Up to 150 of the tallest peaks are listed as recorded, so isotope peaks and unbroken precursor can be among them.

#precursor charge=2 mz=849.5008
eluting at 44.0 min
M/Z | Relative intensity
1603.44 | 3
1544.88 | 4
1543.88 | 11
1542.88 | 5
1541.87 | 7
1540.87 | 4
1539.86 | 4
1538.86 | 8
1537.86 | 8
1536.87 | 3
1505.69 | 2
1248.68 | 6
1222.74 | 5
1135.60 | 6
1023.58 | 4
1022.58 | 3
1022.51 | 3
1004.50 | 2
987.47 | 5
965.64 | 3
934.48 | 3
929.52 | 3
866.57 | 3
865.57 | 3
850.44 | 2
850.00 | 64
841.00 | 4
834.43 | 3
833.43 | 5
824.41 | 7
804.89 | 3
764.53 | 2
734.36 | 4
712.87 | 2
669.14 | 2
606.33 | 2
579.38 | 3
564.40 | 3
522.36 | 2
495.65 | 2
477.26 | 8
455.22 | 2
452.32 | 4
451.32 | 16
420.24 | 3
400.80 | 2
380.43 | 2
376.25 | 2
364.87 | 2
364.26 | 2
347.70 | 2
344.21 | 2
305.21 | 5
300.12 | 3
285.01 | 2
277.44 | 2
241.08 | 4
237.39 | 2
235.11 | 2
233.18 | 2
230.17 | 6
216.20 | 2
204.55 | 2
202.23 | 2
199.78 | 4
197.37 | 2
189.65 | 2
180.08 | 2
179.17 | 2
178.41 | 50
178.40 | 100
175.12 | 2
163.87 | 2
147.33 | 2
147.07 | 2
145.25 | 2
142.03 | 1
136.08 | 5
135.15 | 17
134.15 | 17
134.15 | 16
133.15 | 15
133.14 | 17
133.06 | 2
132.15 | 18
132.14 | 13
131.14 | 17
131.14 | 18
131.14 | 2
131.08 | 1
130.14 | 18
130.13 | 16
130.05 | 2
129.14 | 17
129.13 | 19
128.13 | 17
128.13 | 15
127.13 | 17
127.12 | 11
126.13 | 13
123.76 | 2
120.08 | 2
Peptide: [TMTpro]-GDAGEVTSLLK[TMTpro] (0.90)
Explained intensity: 45% | Backbone bonds with an ion: 6 of 10 | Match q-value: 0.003 | Protein match: NGFI-A-binding protein 2 (NAB2, Q15742) | Residues: 259-269 | Neutral mass: 1696.987 Da
Ion assignments:
y1: 451.32
y2: 564.40
y4: 764.53
y5: 865.57
b2: 477.26
b5: 734.36
b6: 833.43
b7: 934.48
intact tag: 305.21
reporter: 126.13
reporter: 127.12
reporter: 127.13
reporter: 128.13
reporter: 128.13
reporter: 129.13
reporter: 129.14
reporter: 130.13
reporter: 130.14
reporter: 131.14
reporter: 131.14
reporter: 131.14
reporter: 132.14
reporter: 132.15
reporter: 133.14
reporter: 133.15
reporter: 134.15
reporter: 134.15
reporter: 135.15
y1 isotope: 452.32
b6 isotope: 834.43

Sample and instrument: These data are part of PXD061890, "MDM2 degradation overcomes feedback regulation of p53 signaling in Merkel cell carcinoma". The sample was sourced from Homo sapiens. The proteins had been digested by trypsin. Instrument: Orbitrap Fusion Lumos; fragmentation: HCD.